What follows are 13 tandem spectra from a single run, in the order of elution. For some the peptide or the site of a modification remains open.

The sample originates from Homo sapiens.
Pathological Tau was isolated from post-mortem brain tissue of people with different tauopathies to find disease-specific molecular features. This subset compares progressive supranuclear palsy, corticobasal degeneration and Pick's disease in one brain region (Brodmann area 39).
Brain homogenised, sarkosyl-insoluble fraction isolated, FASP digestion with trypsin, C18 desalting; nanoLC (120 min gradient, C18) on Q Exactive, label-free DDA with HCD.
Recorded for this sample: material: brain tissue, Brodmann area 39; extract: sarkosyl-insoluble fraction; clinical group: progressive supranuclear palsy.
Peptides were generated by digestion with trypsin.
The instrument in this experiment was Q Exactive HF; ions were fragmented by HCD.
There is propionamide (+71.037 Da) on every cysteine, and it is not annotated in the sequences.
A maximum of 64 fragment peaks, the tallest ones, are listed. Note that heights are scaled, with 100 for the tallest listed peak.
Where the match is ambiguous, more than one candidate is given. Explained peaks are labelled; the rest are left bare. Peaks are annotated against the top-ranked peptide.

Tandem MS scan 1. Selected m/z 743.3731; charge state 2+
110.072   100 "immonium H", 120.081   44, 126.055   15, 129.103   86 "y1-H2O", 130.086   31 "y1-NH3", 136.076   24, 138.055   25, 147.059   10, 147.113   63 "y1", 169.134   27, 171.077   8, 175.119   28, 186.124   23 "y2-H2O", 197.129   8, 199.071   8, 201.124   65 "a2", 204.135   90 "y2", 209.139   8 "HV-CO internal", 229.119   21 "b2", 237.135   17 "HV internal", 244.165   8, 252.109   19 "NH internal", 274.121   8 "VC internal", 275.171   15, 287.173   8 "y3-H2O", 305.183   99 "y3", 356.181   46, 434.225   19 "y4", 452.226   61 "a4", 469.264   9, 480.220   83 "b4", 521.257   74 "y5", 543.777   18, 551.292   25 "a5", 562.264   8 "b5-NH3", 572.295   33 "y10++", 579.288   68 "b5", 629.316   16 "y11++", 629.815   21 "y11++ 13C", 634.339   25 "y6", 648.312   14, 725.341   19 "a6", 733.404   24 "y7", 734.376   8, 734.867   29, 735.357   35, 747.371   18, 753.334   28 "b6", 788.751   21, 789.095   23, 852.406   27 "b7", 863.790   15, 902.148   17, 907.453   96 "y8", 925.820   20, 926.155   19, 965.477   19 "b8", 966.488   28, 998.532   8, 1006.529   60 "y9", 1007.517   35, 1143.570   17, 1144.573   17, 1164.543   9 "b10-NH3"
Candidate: DLNHVCVISETGK
Confidence in the match: firm, 99%
Modified residues: only the fixed ones; Molecular formula: C62H104N18O22S; Species: Homo sapiens; Measured neutral mass: 1484.732 Da; Residues whose order the peaks leave open: D1-L2

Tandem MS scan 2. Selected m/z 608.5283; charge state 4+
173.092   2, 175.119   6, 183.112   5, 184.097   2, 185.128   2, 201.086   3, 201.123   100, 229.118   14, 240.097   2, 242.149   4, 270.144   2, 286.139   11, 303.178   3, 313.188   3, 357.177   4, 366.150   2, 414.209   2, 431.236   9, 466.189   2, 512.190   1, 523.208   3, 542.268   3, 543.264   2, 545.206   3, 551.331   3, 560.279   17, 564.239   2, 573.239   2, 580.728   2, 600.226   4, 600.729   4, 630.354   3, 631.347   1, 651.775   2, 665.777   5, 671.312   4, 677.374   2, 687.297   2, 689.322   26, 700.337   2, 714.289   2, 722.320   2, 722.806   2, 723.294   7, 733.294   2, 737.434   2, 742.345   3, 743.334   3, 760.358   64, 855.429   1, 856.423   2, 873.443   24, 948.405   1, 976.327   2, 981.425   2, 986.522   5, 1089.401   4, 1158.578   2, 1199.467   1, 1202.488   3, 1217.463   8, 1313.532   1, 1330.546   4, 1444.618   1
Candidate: none found
Measured neutral mass: 2430.084 Da

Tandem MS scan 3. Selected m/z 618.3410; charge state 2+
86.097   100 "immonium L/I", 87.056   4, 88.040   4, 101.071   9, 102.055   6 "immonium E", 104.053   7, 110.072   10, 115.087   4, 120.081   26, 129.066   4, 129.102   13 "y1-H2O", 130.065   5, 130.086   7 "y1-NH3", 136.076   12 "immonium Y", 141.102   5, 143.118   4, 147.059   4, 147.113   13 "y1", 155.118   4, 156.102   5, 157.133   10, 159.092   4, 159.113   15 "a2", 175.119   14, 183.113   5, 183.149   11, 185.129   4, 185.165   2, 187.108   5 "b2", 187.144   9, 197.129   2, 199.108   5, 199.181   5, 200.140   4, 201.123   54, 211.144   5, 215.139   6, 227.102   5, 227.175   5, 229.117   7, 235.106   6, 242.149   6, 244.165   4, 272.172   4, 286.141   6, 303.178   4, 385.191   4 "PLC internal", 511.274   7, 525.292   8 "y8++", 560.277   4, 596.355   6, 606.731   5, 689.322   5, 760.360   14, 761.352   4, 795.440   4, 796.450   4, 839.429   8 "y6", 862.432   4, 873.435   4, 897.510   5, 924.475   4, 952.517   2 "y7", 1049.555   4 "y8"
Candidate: SVPLCILYEK
Confidence in the match: good, 90%
Modified residues: only the fixed ones; Molecular formula: C57H94N12O16S; Species: Homo sapiens; Measured neutral mass: 1234.667 Da; Residues whose order the peaks leave open: S1-V2, C5-E9

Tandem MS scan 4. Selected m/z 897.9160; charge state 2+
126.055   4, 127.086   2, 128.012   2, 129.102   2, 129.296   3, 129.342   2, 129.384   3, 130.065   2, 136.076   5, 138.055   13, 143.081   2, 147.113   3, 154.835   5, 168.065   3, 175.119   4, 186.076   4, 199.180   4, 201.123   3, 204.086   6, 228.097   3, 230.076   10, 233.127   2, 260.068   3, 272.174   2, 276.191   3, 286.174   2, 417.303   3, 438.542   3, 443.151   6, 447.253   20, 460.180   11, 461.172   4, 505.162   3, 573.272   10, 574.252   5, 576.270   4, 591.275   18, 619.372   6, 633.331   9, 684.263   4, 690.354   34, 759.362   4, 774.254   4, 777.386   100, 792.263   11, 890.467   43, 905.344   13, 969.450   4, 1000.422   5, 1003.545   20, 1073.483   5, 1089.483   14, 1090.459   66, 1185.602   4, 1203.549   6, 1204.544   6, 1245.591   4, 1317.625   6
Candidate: unknown
Measured neutral mass: 1793.817 Da

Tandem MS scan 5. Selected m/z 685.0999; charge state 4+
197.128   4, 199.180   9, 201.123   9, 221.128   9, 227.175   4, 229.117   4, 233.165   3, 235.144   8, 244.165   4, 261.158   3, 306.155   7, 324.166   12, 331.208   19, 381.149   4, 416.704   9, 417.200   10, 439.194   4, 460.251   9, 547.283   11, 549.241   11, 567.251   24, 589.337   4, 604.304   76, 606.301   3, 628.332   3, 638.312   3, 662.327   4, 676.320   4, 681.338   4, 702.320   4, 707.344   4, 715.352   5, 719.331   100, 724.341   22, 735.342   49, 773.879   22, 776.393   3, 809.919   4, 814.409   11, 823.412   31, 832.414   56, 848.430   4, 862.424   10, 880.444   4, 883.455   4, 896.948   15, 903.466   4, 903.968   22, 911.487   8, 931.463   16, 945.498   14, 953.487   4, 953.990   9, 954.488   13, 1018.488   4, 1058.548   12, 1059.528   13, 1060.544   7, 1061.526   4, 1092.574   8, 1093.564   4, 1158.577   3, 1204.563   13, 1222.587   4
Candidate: unassigned
Measured neutral mass: 2736.370 Da

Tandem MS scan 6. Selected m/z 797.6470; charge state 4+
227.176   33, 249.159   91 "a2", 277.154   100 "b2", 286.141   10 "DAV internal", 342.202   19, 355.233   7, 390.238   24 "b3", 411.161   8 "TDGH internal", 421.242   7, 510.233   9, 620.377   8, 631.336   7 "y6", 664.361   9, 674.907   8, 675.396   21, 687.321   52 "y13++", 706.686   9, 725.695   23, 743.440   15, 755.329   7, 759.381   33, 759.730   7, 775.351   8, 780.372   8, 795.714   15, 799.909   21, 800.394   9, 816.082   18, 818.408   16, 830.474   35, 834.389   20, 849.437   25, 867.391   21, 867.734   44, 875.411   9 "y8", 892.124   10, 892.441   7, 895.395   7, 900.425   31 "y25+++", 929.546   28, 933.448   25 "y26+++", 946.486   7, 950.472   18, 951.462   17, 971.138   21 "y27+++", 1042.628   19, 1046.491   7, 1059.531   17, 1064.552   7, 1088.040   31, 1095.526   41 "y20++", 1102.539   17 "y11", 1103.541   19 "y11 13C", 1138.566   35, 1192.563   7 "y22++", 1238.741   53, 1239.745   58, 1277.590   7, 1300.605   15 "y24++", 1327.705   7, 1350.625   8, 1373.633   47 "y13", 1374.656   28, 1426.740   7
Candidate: YLIVVTDGHPLEGYKEPCGGLEDAVNEAK
Confidence in the match: good, 90%
Modified residues: only the fixed ones; Molecular formula: C141H219N35O47S; Species: Homo sapiens; Measured neutral mass: 3186.559 Da; Residues whose order the peaks leave open: Y1-L2, T6-D7, G8-H9, P10-E16, P17-C18, G19-L21, E22-D23, A24-K29

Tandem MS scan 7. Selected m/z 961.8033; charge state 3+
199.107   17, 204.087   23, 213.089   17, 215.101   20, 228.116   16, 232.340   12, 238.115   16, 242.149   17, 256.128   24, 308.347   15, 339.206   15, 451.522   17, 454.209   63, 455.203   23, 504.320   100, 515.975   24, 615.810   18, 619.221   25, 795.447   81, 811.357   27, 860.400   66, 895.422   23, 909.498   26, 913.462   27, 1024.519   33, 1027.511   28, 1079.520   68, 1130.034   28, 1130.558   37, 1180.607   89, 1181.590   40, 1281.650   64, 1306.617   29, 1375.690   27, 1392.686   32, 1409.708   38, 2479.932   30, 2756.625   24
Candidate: no reliable match
Measured neutral mass: 2882.388 Da

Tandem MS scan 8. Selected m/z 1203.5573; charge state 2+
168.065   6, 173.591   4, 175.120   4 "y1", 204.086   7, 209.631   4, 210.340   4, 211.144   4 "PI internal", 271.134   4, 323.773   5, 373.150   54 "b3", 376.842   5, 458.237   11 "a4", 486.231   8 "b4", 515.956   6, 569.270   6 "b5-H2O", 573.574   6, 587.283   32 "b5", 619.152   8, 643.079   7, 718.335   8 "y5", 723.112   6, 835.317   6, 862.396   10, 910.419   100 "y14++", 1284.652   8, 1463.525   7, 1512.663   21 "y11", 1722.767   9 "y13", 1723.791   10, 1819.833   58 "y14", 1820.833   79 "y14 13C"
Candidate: [-17.0265]-QFNLTPPICEQAEYHMFQR
Confidence in the match: good, 90%
Modified residues: cyclisation to pyroglutamate on the N-terminus; Molecular formula: C108H156N28O31S2; Species: Homo sapiens; Measured neutral mass: 2405.100 Da; Residues whose order the peaks leave open: Q1-N3, P7-I8, C9-Y14, H15-Q18

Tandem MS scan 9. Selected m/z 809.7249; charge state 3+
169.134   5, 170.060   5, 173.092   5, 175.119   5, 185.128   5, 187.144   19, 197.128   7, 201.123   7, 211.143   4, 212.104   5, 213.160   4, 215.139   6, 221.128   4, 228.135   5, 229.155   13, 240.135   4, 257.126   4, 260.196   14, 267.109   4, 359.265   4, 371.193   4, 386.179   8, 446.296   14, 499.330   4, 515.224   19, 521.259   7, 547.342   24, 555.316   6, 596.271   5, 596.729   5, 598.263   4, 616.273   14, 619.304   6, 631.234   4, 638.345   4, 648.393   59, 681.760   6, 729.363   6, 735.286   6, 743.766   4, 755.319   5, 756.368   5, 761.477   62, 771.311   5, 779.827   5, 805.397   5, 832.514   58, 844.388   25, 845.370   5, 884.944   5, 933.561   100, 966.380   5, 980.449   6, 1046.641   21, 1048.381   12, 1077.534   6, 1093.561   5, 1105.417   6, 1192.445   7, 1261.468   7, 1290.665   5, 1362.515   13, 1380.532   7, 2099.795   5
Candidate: no peptide assigned
Measured neutral mass: 2426.153 Da

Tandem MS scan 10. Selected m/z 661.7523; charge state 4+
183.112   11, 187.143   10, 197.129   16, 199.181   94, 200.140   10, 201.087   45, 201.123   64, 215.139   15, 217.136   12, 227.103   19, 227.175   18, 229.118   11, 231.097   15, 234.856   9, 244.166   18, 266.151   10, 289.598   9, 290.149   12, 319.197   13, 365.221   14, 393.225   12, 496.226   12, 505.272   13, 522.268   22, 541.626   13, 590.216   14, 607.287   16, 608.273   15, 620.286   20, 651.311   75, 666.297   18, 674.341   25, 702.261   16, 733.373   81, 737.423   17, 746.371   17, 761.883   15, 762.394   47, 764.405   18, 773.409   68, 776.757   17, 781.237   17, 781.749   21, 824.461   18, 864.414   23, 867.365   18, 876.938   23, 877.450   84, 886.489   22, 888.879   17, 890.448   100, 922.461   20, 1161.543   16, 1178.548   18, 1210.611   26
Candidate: unknown
Measured neutral mass: 2642.980 Da

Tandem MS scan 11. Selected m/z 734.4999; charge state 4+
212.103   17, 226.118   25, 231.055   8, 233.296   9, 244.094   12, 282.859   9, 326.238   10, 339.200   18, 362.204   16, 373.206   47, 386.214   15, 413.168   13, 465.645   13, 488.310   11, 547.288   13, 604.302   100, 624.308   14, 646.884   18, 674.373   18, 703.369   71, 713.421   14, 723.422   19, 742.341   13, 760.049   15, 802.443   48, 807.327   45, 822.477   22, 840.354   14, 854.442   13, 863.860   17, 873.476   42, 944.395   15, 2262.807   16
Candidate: no confident match
Measured neutral mass: 2933.970 Da

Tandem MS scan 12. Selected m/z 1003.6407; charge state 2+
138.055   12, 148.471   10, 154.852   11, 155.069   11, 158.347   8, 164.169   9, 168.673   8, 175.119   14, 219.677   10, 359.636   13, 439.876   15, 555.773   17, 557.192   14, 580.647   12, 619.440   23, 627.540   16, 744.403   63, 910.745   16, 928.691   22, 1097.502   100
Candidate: no reliable match
Measured neutral mass: 2005.267 Da

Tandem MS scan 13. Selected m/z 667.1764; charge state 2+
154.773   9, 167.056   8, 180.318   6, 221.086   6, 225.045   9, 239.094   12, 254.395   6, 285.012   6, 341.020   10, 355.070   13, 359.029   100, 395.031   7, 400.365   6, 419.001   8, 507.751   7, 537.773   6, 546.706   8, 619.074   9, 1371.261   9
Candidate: unidentified
Measured neutral mass: 1332.338 Da